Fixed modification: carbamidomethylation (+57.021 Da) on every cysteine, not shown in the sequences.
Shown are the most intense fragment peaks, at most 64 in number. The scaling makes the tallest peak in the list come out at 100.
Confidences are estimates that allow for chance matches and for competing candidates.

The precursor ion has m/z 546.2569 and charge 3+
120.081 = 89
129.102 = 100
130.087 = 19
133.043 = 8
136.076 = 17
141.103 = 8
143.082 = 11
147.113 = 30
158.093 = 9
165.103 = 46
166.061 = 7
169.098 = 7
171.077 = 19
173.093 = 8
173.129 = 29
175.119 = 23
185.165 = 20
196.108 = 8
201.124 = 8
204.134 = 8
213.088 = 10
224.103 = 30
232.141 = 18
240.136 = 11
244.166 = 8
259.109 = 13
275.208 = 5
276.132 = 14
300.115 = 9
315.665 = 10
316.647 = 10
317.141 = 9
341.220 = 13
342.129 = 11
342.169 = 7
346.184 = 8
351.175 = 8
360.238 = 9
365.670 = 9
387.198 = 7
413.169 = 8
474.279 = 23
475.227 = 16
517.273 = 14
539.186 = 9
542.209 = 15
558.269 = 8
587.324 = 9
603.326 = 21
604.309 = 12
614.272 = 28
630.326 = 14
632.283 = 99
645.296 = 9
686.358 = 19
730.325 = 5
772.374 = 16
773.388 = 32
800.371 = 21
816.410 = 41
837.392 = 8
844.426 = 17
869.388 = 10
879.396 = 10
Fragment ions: 147.113 [y1], 360.238 [y3], 474.279 [y4], 603.326 [y5], 837.392 [y7], 317.141 [b2], 632.283 [b5], 316.647 [b5++], 800.371 [b7], 129.102 [y1-H2O], 130.087 [y1-NH3], 686.358 [y6-CH4SO], 773.388 [y7-CH4SO], 844.426 [y8-CH4SO], 300.115 [b2-NH3], 614.272 [b5-H2O], 869.388 [b8-H2O], 133.043 [a1]
ID: CRIDSPASM[+15.9949]ENGRK [confident, 99%]
Calculated monoisotopic mass: 1635.7457 Da
Mass error: +1.9 ppm
Backbone bonds with an ion: 7 of 13
Measured neutral mass: 1635.749 Da
Order taken from the database: C1-R2, I3-S5, P6-A7, S8-M9, G12-R13

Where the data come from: The specimen is from Treponema denticola ATCC 35405. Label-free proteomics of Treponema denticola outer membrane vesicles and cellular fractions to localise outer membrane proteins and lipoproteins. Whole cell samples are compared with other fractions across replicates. Digestion was done with trypsin. Acquisition was done on Q Exactive.